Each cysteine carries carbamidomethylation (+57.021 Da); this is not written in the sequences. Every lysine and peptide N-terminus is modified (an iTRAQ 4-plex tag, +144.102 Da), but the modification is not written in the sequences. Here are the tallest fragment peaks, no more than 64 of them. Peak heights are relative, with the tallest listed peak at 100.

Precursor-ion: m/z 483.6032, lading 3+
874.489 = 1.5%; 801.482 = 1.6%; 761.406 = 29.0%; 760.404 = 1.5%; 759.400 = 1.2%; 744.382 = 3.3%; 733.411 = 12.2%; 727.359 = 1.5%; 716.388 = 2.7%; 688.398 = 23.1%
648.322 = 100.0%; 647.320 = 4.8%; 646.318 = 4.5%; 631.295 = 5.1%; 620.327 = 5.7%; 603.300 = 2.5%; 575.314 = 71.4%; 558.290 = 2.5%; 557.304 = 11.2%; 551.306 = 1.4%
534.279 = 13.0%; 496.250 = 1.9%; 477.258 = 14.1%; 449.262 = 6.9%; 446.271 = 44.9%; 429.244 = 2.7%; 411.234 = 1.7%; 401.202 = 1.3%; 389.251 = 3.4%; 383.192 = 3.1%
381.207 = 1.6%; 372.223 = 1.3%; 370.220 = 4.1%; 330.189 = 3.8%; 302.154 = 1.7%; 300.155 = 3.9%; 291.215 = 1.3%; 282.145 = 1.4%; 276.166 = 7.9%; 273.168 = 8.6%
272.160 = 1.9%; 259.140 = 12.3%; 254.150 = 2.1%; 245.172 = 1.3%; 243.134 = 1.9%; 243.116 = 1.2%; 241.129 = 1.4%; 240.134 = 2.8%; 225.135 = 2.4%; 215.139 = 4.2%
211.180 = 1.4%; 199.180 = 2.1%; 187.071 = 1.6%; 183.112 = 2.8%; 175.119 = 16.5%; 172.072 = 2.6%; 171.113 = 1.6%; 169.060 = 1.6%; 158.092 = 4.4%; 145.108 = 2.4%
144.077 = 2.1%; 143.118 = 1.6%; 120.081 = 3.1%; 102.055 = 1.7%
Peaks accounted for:
175.119: y1 +R
276.166: y2 +T
389.251: y3 +L
446.271: y4 +G
575.314: y5 +E
688.398: y6 +L
801.482: y7 +L
273.168: b1 +Q
330.189: b2 +G
477.258: b3 +F
534.279: b4 +G
648.322: b5 +N
761.406: b6 +L
874.489: b7 +L
158.092: y1-NH3
259.140: y2-NH3
372.223: y3-NH3
429.244: y4-NH3
557.304: y5-H2O
558.290: y5-NH3
551.306: y10-H2O++
631.295: b5-NH3
744.382: b6-NH3
245.172: a1
449.262: a3
620.327: a5
733.411: a6
143.118: int GL-CO
144.077: int GN-CO
169.060: int EG-H2O
171.113: int GL
172.072: int GN
187.071: int EG
215.139: int LT
243.134: int LE
254.150: int GLT-H2O
272.160: int GLT
282.145: int LEG-H2O
300.155: int LEG
401.202: int EGLT
102.055: imm E
120.081: imm F
145.108: tag ion
Top candidate: QGFGNLLEGLTR
How sure: 99%
Other candidates: none in contention
Mods: only the fixed ones
Chemical formula: C61[13C]3H105N18[15N]O19
Precursor error: -1.9 ppm
Intensity explained: 90%
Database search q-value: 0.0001
Protein match: Sperm surface protein Sp17 (Spa17, Q62252)
Residues: 14-25
Specificity: one end was not made by the enzyme

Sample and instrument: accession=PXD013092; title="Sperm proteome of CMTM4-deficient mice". The sample was taken from Mus musculus. Sample details: material: sperm; itraq mix: Cmtm4 knockout and wild type. The peptides come from proteins digested with trypsin. Acquisition instrument: Q Exactive.